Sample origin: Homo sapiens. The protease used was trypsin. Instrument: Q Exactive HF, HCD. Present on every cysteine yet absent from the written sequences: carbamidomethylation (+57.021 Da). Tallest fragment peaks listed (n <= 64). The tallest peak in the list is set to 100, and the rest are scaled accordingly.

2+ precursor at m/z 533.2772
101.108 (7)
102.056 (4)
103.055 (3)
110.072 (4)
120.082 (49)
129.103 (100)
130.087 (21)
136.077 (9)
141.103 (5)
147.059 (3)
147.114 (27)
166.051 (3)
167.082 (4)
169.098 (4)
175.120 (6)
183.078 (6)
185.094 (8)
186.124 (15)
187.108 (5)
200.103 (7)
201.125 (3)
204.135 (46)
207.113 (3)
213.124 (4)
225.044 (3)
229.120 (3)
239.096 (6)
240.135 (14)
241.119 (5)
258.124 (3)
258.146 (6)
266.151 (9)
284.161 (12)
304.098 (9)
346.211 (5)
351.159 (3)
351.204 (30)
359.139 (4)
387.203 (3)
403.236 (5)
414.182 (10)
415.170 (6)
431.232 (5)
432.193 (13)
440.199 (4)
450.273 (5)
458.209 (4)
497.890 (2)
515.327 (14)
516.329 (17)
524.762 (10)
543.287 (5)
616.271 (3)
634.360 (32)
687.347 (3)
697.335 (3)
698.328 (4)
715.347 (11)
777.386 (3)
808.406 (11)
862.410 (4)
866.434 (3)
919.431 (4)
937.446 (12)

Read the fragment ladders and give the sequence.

A precursor at m/z 533.2772 with charge 2+ means a neutral mass of 1064.540 Da.

Beginning at water plus a proton (19.018), read the y ions from the C-terminus:
y1 147.114: +128.096 = K
y2 204.135: +57.021 = G
y3 351.204: +147.069 = F
y4 450.273: +99.069 = V
y? 808.406: +358.133 = unidentified residues
y? 937.446: +129.040 = E
From the last y ion to the whole peptide (MH+): 128.10 = K

Beginning at a proton (1.007), read the b ions from the N-terminus:
b2 258.146: +257.139 = a gap, perhaps E + K, or R + T
b? 715.347: +457.201 = unidentified residues
b? 862.410: +147.063 = F
b? 919.431: +57.021 = G
The gap from the last b ion to the whole peptide (MH+, less water) is 128.11, which corresponds to K

Partial sequence: KE(358.133 Da)VFGK.

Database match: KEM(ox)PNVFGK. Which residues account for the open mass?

358.133 = M(ox)PN (calculated 358.131)
The whole peptide comes to 1064.532 Da, against 1064.540 measured.

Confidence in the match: probable, 90%
Fragment assignments: y1-H2O 129.103, immonium F 120.082, y2 204.135, y3 351.204, y1 147.114, y1-NH3 130.087, y2-H2O 186.124, b2-H2O 240.135, y8 937.446, b6 715.347, y7 808.406, precursor-NH3++ 524.762, a1 101.108, b2 258.146, b2-NH3 241.119, y4 450.273, y2-NH3 187.108, b7 862.410, internal-M(ox)PNV 458.209, b8 919.431, internal-M(ox)PN 359.139, immonium E 102.056, b6-H2O 697.335, a6 687.347